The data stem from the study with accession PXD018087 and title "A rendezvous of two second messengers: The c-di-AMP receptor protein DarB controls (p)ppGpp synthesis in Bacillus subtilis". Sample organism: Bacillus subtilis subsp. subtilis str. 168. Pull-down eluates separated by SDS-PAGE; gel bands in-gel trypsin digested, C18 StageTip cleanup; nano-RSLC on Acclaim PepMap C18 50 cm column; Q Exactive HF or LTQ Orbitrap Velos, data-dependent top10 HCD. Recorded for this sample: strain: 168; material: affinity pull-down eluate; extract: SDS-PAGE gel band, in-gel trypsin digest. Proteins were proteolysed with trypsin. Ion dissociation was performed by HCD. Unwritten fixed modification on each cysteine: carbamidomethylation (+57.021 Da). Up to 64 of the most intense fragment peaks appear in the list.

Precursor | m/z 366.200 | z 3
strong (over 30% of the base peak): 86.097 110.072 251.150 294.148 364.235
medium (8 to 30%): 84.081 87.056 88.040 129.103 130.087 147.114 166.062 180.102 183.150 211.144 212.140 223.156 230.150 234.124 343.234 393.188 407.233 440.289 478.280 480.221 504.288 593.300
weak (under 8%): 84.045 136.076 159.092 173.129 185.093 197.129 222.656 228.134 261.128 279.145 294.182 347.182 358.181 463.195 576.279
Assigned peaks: 147.114 y1 +K; 294.148 y2 +M[Oxidation]; 407.233 y3 +I; 504.288 y4 +P; 251.150 b2 +LH; 364.235 b3 +I; 478.280 b4 +N; 593.300 b5 +D; 129.103 y1-H2O; 130.087 y1-NH3; 230.150 y2-CH4SO; 343.234 y3-CH4SO; 440.289 y4-CH4SO; 358.181 y6-H2O^2; 576.279 b5-NH3; 223.156 a2; 183.150 int(PI-CO); 211.144 int(PI); 228.134 int(IN); 261.128 int(IM[Oxidation]); 480.221 int(HIND); 84.081 immonium K-NH3; 86.097 immonium L/I; 87.056 immonium N; 88.040 immonium D; 110.072 immonium H
Sequence: LHINDPIM[Oxidation]K (99%)
Mods: oxidation on M8
Monoisotopic mass: 1095.5747 Da
Share of listed intensity explained: 83%
Cleavages seen: 7 of 8
Protein match: Cyclic di-AMP receptor B (darB, O31698)
Organism: Bacillus subtilis
Order not fixed by the main ion series: L1-H2